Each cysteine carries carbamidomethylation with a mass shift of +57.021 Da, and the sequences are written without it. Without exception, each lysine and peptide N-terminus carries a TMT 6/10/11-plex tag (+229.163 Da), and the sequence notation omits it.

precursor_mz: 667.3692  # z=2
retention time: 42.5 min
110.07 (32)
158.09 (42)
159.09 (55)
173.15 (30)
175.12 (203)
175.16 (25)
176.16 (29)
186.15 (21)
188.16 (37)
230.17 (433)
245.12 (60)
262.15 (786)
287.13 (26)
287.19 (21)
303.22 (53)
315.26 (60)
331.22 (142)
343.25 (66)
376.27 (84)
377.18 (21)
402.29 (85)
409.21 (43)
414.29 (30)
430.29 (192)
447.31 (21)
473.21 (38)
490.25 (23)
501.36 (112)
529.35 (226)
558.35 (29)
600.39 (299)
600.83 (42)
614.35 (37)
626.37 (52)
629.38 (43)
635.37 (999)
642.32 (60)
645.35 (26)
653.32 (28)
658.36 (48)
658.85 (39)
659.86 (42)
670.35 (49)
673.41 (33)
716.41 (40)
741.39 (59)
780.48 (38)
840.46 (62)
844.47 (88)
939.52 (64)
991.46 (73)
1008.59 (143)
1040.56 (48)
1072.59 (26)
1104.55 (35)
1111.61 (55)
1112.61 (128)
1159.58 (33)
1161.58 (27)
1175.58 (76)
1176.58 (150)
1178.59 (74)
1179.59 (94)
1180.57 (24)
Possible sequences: {"TVVAPM(ox)LDSR": "99%"}
PTMs: oxidation on M6 | Chemical formula: C54[13C]4H101N14[15N]O18S | Precursor error: -2.7 ppm | Matched intensity: 67% | Bond coverage: 7 of 9 | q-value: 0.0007 | Neutral mass: 1332.724 Da | Order not shown by the fragments: P5-L7
Fragment annotation:
- y1-NH3, 158.09
- y1, 175.12
- cleaved tag, 230.17
- y2-NH3, 245.12
- y2, 262.15
- a1, 303.22
- b1, 331.22
- y3, 377.18
- a2, 402.29
- b2, 430.29
- a3, 501.36
- b3, 529.35
- b4, 600.39
- precursor-CH4SO++, 635.37
- precursor-H2O++, 658.36
- y6-CH4SO, 670.35
- y7-CH4SO, 741.39
- b6-CH4SO, 780.48
- y8-CH4SO, 840.46
- y9-CH4SO, 939.52
- b8-CH4SO, 1008.59
- b8, 1072.59

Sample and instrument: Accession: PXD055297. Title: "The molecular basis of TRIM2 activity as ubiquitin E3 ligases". Species in the dataset: Homo sapiens and Mus musculus. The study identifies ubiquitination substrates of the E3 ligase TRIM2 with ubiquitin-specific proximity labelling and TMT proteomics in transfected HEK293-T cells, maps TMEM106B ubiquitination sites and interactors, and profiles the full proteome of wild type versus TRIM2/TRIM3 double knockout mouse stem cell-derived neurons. The sample: method: TMT isobaric labelling, high pH reversed-phase fractionation, nanoLC-MS/MS DDA; fraction: fraction 10. The proteins were cleaved with trypsin. Fragmentation = HCD.